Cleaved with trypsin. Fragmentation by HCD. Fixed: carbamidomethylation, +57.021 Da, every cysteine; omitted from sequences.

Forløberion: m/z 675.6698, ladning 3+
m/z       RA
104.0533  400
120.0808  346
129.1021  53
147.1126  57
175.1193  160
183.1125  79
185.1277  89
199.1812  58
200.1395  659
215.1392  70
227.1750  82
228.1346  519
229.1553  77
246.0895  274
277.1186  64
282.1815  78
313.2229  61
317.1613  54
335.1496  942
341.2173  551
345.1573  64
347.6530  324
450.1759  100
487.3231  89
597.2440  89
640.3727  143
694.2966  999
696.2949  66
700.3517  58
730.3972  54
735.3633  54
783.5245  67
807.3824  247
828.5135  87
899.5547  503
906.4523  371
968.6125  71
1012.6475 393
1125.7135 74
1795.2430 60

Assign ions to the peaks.
175.1193 -> y1, 335.1496 -> y2, 450.1759 -> y3, 597.2440 -> y4, 694.2966 -> y5, 347.6530 -> y5++, 807.3824 -> y6, 906.4523 -> y7, 246.0895 -> b3, 345.1573 -> b4, 317.1613 -> a4, 185.1277 -> LA internal, 277.1186 -> FE internal, 104.0533 -> M immonium, 120.0808 -> F immonium

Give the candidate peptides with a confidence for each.
1. GGMVFELANSIVLPFDCR | 0.99

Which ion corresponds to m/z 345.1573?
That's b4 at m/z 345.1573, in other words the first 4 residues (GGMV), charge 1+.

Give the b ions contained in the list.
b3 and b4.

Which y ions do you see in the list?
y1, y2, y3, y4, y5, y6 and y7.

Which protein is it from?
Putative N-acetylated-alpha-linked acidic dipeptidase (FOLH1B, Q9HBA9), residues 273 to 290; the same sequence is also encoded elsewhere (other genes: 1).